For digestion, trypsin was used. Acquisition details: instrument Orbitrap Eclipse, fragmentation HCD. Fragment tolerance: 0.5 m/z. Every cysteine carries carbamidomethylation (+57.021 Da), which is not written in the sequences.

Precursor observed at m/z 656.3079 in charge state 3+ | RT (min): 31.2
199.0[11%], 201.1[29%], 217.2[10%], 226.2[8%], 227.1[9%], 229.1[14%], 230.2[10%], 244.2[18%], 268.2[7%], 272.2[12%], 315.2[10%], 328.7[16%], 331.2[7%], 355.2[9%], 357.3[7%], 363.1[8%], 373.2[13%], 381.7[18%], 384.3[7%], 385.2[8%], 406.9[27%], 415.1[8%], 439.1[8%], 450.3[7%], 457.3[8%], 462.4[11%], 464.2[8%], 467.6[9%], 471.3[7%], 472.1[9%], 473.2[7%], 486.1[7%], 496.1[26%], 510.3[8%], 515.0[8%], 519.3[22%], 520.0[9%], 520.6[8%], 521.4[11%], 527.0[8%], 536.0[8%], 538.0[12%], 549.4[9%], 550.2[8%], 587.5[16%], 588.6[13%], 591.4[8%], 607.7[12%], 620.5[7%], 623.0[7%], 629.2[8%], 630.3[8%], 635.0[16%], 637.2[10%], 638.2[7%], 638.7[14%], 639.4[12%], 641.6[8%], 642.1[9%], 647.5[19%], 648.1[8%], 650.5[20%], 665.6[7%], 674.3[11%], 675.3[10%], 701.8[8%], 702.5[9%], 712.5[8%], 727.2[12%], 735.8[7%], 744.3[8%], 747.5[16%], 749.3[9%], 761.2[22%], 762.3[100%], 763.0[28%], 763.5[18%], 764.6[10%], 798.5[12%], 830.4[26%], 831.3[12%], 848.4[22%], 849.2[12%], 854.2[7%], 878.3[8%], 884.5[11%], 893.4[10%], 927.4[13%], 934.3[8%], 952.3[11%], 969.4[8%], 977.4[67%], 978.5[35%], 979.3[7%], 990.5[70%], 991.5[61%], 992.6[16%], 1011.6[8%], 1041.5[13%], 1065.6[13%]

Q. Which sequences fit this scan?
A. RVTETSSSEPMPEYEPK, probability 99%

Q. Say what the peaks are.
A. 762.3 y(6), 990.5 y(8), 977.4 b(9), 978.5 b(9) M+1, 830.4 b(8)-H2O, 848.4 b(8), 519.3 y(4)-NH3, 650.5 prec-H2O 3+, 647.5 y(11) 2+, 244.2 y(2), 373.2 y(3), 538.0 b(10) 2+, 831.3 b(8)-H2O M+1, 849.2 b(8) M+1, 674.3 b(6), 893.4 y(7), 355.2 y(3)-H2O, 227.1 y(2)-NH3, 226.2 y(2)-H2O, 357.3 b(3)

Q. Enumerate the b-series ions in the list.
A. b3, b6, b8, b9 and b10.

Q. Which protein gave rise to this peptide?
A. Probable JmjC domain-containing histone demethylation protein 2C (Jmjd1c, Q69ZK6), residues 205 to 221.

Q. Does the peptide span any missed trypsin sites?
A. Uncut after R1; total 1.